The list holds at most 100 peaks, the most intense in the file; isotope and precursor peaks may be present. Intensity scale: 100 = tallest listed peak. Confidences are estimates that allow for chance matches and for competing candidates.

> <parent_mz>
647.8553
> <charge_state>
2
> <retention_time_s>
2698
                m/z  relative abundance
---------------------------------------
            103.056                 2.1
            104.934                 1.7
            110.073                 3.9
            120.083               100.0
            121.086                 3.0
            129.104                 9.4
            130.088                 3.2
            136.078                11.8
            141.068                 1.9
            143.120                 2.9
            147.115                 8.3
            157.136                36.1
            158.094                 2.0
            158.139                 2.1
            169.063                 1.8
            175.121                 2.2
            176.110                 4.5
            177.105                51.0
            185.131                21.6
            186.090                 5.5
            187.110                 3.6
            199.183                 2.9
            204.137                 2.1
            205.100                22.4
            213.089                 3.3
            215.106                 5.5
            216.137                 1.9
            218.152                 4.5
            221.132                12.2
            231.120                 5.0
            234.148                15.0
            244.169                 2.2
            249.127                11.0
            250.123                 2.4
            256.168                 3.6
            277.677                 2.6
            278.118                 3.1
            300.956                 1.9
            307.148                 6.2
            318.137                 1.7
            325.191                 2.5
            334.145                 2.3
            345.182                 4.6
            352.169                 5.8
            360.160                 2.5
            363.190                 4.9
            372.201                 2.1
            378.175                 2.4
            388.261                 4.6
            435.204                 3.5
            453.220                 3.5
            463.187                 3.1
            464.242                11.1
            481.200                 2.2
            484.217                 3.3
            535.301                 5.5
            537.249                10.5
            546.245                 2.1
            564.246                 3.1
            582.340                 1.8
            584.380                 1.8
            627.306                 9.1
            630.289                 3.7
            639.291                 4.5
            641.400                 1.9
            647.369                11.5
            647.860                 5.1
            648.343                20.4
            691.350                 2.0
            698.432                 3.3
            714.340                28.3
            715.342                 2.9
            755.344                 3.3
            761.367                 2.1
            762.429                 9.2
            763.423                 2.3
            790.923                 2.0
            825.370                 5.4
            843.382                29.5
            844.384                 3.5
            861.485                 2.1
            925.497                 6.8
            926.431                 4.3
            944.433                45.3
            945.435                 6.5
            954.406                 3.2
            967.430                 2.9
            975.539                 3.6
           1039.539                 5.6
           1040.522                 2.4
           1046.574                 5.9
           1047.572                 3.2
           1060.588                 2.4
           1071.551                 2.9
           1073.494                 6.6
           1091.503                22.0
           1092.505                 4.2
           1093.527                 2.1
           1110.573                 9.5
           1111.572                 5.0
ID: AIANYNIM[Oxidation]GLAK - 0.99
Mods: oxidation on M8
Calculated monoisotopic mass: 1293.6751 Da
Precursor mass error: +16.2 ppm
Matched intensity: 22%
Bonds covered: 8 of 11
Protein: Enoyl-[acyl-carrier-protein] reductase [NADH] (fabI, A0AAW9JY40)
Position in protein: 150-161
Measured neutral mass: 1293.696 Da
Labelled peaks: 129.104 is y1-18, 130.088 is y1-17, 136.078 is Imm-Y, 147.115 is y1, 157.136 is a2, 158.139 is a2 iso1, 185.131 is b2, 218.152 is y2, 256.168 is b3, 388.261 is y4, 535.301 is y5, 584.380 is y6-64, 630.289 is b6-17, 698.432 is y7-64, 762.429 is y7, 925.497 is y8, 975.539 is y9-64, 1039.539 is y9, 1046.574 is y10-64, 1047.572 is y10-64 iso1, 1110.573 is y10, 1111.572 is y10 iso1
Likely interfering peptide: GFFTESYTESK (2+, m/z 648.30): 205.100 is b2, 234.148 is y2, 352.169 is b3, 363.190 is y3, 453.220 is b4, 464.242 is y4, 627.306 is y5, 714.340 is y6, 843.382 is y7, 944.433 is y8, 1091.503 is y9

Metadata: Sample conditions: material: bacterial cells; medium: meat simulation medium; time: exponential growth phase. The protease used was trypsin. Instrument: Q Exactive HF-X; fragmentation: HCD.